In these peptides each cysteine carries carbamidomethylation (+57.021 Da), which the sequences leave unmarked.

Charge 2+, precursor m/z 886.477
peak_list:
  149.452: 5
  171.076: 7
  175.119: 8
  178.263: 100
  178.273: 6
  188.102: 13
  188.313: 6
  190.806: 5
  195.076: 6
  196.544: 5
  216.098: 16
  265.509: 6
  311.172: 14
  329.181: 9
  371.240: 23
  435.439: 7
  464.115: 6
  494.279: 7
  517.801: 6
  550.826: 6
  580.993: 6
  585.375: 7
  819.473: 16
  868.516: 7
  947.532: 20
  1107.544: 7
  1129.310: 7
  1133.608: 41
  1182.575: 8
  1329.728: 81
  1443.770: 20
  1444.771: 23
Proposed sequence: NTLNPVWQTFSIPVR
Estimated confidence: confident
Modifications: none
Intensity explained: 56%
Protein match: Copine-5 (CPNE5, A0A096NHT0)
Position in protein: 240-254
Precursor neutral mass: 1770.939 Da
Matched peaks: y11+ = 1329.728 | y9+ = 1133.608 | y12+ iso1 = 1444.771 | y3+ = 371.240 | y12+ = 1443.770 | y8+ = 947.532 | y7+ = 819.473 | b2+ = 216.098 | b3-H2O+ = 311.172 | a2+ = 188.102 | b3+ = 329.181 | y1+ = 175.119

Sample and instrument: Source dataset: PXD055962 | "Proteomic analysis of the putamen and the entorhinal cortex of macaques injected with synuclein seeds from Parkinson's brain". Conditions of this sample: organism: Papio (baboon). The digesting enzyme was trypsin. These are HCD spectra acquired on Orbitrap Fusion Lumos.